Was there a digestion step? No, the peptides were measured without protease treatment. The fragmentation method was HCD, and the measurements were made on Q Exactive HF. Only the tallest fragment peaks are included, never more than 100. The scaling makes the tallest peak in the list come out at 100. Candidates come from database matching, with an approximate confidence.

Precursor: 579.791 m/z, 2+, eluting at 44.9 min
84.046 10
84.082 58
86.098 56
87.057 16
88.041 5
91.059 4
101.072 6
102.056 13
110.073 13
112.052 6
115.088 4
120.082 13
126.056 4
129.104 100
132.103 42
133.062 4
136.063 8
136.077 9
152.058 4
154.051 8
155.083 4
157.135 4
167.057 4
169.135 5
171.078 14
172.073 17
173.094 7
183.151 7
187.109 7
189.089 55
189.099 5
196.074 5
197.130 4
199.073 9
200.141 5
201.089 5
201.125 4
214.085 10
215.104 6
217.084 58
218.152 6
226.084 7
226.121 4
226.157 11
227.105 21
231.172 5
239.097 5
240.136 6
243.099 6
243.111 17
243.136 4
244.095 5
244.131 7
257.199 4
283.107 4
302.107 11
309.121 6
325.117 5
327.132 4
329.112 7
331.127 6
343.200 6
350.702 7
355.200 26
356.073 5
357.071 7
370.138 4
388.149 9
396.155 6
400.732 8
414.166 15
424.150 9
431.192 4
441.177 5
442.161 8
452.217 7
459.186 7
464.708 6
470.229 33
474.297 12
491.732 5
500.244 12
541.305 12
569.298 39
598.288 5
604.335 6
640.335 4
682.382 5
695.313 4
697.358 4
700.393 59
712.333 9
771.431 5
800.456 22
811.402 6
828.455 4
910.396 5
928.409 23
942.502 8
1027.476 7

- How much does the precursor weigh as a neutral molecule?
  1157.567 Da [(m/z − 1.00728) × 2].

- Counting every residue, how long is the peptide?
  It has 11 residues.

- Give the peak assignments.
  {"y1 +L": 132.103, "y2 +V": 231.172, "y4 +KD": 474.297, "y6 +PE": 700.393, "y6²⁺": 350.702, "y7 +A": 771.431, "y8 +G": 828.455, "y9 +N": 942.502, "b2 +SE": 217.084, "b3 +N": 331.127, "b4 +G": 388.149, "b5 +A": 459.186, "b9": 928.409, "b9²⁺": 464.708, "b10 +V": 1027.476, "y6-H2O": 682.382, "b2-H2O": 199.073, "b4-H2O": 370.138, "b5-H2O": 441.177, "b5-NH3": 442.161, "b9-H2O": 910.396, "a2": 189.089, "a5": 431.192, "internal GAP": 226.121, "internal NGA": 243.111, "internal KDV": 343.200, "internal PEK": 355.200, "internal PEKD": 470.229, "internal PEKDV": 569.298, "imm E-H2O": 84.046, "imm K-NH3": 84.082, "imm L/I": 86.098, "imm N": 87.057, "imm D": 88.041, "imm E": 102.056}

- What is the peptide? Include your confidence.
  SENGAPEKDVL
Estimated confidence: 0.99

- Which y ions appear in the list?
  y1, y2, y4, y6, y7, y8 and y9.

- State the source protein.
  Hyaluronan and proteoglycan link protein 3 (HAPLN3, Q96S86), residues 92 to 102.

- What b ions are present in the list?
  b2, b3, b4, b5, b9 and b10.

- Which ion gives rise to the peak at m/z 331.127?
  You are looking at b3 at m/z 331.127, which corresponds to the first 3 residues (SEN), charge 1+.